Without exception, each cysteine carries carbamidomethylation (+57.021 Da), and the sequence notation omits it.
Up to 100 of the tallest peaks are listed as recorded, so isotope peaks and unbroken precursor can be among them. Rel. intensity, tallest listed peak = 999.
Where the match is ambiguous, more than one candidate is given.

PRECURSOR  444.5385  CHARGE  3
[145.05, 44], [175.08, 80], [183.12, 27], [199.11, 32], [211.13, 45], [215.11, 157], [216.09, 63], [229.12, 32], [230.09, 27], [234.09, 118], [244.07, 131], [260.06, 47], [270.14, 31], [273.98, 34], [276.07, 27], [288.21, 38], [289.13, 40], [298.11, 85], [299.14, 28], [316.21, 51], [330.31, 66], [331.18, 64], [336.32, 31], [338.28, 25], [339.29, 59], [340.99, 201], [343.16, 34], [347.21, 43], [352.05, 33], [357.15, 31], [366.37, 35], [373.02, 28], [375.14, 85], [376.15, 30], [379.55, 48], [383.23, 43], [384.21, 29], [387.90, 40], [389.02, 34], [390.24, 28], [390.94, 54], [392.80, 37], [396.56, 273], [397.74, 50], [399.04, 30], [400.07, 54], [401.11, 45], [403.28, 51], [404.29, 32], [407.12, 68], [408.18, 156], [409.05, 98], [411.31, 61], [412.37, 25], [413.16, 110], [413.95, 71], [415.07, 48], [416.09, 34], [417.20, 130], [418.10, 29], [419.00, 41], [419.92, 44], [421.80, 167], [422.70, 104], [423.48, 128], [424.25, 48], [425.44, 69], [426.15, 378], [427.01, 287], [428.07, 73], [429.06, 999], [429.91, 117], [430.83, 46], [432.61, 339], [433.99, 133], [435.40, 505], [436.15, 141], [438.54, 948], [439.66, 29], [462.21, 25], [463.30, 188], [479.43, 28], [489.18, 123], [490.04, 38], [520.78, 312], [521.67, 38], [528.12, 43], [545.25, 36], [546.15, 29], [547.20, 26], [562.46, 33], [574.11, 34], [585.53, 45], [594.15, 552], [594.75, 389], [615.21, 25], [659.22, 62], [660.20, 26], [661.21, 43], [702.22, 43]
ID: GSM(+15.99)DAHEVNSLR
Reliability: 99%
Modified residues: oxidation on M3; Chemical formula: C52H86N18O21S; Precursor error: +0.1 ppm; Protein match: Probable protease SohB (sohB, P0AG14); Organism: Escherichia coli; Measured neutral mass: 1330.594 Da; Order not fixed by the main ion series: G1-S2, A5-H6, E7-V8
Assigned peaks: 438.54 -> prec-H2O^3; 594.15 -> y10^2; 520.78 -> y9^2; 463.30 -> y8^2; 489.18 -> y4; 413.16 -> b8-H2O^2; 375.14 -> y3; 175.08 -> y1; 407.12 -> b4; 145.05 -> b2; 288.21 -> y2; 490.04 -> y4 iso1; 376.15 -> y3 iso1; 615.21 -> b6

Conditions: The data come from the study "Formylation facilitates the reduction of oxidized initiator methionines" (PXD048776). Source organism: Escherichia coli. Experimental condition: method: C18 nanoLC, Orbitrap Fusion Lumos, positive mode, DDA CID. Proteins were subjected to digestion with trypsin. Ion dissociation was performed by CID. Fragment m/z values are accurate only to about 0.5.